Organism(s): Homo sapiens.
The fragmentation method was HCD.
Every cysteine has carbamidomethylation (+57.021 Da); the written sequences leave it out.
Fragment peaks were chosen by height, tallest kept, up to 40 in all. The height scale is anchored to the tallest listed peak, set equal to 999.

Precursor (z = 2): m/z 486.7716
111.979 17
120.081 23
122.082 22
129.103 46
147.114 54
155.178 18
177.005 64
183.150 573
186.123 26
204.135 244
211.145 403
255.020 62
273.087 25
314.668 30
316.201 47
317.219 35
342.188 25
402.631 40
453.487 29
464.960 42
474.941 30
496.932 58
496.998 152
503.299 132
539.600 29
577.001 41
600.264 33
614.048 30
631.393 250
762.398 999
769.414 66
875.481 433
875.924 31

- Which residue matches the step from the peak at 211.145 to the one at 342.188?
  The residue matching the gap of 131.043 is methionine (M), residue mass 131.040.

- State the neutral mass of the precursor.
  971.529 Da = 2 × (m/z − 1.00728).

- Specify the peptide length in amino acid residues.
  Peptide length = 8 residues.

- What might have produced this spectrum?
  {"PLMQWLGK": "firm"}

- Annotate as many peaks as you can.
  147.114 y1 +K, 204.135 y2 +G, 317.219 y3 +L, 503.299 y4 +W, 762.398 y6 +MQ, 875.481 y7 +L, 211.145 b2 +PL, 342.188 b3 +M, 769.414 b6 +QWL, 129.103 y1-H2O, 186.123 y2-H2O, 183.150 a2

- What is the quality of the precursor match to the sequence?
  The calculated m/z equals 486.7704; accordingly, the error equals +2.5 ppm.

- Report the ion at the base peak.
  m/z 762.398 is y6: the last 6 residues (MQWLGK), charge 1+.

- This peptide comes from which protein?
  Biotin--protein ligase (HLCS, P50747), residues 398 to 405.